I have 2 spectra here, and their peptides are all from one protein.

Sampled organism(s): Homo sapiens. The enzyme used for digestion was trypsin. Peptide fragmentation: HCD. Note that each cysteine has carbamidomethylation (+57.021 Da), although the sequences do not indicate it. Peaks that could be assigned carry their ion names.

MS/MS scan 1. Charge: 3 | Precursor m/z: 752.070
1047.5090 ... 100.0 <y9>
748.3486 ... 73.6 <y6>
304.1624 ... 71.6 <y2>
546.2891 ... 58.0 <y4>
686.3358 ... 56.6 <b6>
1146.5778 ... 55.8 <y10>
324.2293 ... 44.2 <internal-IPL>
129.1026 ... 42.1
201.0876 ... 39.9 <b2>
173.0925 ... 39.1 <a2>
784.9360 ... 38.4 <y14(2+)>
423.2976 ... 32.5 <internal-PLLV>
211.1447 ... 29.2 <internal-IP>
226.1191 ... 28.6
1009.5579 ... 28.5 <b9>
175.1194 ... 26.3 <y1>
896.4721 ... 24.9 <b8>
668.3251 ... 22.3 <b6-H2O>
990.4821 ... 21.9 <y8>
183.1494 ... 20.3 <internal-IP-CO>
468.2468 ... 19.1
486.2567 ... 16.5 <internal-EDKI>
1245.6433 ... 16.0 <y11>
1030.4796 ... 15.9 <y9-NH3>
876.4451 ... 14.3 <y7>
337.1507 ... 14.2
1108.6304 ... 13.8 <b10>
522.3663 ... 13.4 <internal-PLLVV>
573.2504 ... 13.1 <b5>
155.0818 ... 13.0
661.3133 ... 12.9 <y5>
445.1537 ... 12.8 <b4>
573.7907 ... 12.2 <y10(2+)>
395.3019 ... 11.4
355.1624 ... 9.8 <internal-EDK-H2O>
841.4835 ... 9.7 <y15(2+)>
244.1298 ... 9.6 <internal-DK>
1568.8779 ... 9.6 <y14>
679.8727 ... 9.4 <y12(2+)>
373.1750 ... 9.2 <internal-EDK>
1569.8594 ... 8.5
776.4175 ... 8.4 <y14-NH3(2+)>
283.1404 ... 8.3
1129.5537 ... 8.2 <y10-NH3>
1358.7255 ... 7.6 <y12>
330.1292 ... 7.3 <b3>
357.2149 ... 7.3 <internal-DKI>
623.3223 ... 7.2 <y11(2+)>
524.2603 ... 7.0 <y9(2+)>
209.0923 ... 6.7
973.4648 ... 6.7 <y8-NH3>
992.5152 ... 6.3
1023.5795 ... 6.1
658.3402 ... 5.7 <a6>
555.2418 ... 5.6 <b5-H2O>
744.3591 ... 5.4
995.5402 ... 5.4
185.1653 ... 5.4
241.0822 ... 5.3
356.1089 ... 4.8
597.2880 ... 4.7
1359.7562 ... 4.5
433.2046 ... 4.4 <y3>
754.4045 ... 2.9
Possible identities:
* AEEDKIPLLVVGNKSDLEER (99%)

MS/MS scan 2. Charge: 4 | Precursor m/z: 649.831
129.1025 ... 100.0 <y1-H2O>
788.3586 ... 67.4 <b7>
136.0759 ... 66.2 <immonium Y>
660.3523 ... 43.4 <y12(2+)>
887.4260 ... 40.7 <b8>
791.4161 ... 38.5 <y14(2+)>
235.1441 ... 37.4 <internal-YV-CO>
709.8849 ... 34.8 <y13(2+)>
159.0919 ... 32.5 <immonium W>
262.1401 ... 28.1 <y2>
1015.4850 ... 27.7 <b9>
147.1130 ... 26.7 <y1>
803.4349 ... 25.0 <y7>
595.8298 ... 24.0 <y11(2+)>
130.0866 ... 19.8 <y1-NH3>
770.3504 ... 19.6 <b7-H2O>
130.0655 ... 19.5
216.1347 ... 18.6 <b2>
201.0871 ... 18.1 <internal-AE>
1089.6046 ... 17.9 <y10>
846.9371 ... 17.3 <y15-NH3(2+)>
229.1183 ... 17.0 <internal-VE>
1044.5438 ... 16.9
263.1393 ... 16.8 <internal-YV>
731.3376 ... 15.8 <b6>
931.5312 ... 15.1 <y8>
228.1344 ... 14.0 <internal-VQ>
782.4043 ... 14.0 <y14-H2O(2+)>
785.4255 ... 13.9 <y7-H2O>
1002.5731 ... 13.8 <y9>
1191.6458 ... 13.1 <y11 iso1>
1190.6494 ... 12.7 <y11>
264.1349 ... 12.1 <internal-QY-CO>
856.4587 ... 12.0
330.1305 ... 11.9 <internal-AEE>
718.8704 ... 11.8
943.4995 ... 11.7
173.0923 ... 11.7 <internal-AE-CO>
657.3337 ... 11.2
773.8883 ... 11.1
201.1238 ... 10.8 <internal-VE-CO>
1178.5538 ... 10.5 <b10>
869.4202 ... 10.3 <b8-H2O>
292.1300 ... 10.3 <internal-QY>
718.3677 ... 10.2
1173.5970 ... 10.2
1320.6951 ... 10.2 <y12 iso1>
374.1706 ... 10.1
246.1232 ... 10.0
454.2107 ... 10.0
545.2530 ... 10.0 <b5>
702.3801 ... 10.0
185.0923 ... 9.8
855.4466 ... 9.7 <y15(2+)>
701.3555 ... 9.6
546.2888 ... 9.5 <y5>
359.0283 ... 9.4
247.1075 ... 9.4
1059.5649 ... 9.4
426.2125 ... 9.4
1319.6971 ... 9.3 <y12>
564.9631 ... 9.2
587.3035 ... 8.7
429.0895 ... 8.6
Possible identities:
* SKAEEWGVQYVETSAKTRANVDK (99%)

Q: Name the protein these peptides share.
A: Ras-related protein Ral-B (RALB, P11234).

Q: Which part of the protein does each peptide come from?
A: AEEDKIPLLVVGNKSDLEER (116-135), SKAEEWGVQYVETSAKTRANVDK (145-167).

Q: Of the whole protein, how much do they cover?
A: Sequence coverage is 21% (43 of 206 residues).